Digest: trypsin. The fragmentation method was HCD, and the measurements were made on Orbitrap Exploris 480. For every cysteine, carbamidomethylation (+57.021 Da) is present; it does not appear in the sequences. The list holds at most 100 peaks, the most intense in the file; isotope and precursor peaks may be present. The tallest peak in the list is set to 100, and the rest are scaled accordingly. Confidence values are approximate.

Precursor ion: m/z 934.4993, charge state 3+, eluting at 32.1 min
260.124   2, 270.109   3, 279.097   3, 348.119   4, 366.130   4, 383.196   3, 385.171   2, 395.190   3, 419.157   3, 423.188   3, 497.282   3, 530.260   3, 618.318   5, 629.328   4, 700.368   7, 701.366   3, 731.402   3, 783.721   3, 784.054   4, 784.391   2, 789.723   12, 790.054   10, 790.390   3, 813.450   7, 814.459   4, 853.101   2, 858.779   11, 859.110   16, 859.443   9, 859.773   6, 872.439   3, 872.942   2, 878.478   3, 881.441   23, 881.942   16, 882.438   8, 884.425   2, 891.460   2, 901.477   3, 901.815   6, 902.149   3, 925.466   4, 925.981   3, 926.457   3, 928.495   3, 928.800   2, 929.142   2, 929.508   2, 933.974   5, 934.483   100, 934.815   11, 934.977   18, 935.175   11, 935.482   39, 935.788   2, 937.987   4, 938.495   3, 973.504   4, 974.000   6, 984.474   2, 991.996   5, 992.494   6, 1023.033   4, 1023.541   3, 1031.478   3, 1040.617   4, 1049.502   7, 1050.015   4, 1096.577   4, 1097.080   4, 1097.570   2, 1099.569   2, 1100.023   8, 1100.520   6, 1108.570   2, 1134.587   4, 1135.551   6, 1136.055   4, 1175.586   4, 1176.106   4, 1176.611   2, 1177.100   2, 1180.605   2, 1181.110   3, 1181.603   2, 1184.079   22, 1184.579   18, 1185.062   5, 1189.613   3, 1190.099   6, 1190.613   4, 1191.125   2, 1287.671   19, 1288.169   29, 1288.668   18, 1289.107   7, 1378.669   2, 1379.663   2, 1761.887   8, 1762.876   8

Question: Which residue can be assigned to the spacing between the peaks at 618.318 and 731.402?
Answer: Observed 113.084, residue mass 113.084, matched to leucine or isoleucine (L/I).

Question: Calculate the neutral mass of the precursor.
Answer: Result 2800.476 Da; calc: (m/z − 1.00728) × 3.

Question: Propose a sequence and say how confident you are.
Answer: VKPGDLFVAIPGTKEDGAQFIGEAVSR, confident, 99%

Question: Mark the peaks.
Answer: 618.318 (y6); 731.402 (y7 +I); 878.478 (y8 +F); 1134.587 (y11 +GAQ); 1378.669 (y13 +ED); 1761.887 (y17); 881.441 (y17^2+); 937.987 (y18^2+ +I); 973.504 (y19^2+ +A); 1023.033 (y20^2+ +V); 1096.577 (y21^2+ +F); 1287.671 (y25^2+); 858.779 (y25^3+); 901.477 (y26^3+ +K); 497.282 (b5); 1040.617 (b10); 872.439 (y17-H2O^2+); 928.495 (precursor-H2O^3+); 270.109 (internal PGD); 383.196 (internal PGDL); 530.260 (internal PGDLF); 629.328 (internal PGDLFV); 859.110 (y25^3+ isotope); 859.443 (y25^3+ 2nd isotope); 859.773 (y25^3+ 3rd isotope); 872.942 (y17-H2O^2+ isotope); 881.942 (y17^2+ isotope); 882.438 (y17^2+ 2nd isotope); 901.815 (y26^3+ isotope); 902.149 (y26^3+ 2nd isotope); 938.495 (y18^2+ isotope); 974.000 (y19^2+ isotope); 1023.541 (y20^2+ isotope); 1097.080 (y21^2+ isotope); 1288.169 (y25^2+ isotope); 1288.668 (y25^2+ 2nd isotope); 1379.663 (y13 isotope); 1762.876 (y17 isotope)